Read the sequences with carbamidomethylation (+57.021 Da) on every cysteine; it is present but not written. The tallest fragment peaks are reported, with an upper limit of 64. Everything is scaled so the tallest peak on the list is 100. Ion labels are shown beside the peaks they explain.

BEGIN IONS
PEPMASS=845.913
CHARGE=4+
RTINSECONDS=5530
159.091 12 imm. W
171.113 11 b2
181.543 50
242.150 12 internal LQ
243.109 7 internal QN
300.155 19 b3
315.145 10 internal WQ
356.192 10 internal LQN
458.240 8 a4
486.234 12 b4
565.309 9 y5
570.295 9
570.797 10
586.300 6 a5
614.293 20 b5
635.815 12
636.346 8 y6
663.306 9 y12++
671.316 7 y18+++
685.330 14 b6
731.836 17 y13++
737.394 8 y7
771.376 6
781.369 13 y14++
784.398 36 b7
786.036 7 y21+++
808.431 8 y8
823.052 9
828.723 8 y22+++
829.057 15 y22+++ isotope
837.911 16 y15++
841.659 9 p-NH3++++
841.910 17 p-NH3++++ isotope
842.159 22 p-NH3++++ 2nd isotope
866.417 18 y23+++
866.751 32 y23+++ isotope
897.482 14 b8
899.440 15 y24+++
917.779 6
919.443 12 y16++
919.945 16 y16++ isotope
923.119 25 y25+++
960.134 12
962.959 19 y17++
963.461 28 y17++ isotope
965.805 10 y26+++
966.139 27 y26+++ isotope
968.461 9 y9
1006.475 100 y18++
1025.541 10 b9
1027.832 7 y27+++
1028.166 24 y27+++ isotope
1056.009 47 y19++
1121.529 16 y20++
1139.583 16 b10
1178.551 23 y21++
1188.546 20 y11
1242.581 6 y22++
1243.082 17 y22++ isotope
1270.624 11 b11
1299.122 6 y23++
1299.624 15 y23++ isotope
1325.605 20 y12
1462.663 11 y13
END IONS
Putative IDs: {"LGEWQAVLQNMVSSYLVHHGYCATATAFAR": "99%"}
PTMs: only the fixed ones
Elemental formula: C151H226N42O43S2
Share of listed intensity explained: 89%
Protein match: Ran-binding protein 10 (RANBP10, Q6VN20)
Protein positions: 250-279
Taxon: Homo sapiens

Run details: The sample under study is from Homo sapiens. Conditions of this sample: strain: HCT116; material: cells; genotype: RPN11 biotin-TEV tagged knock-in; treatment: in situ SDA UV crosslinking. enzyme=trypsin. Which instrument? Orbitrap Eclipse.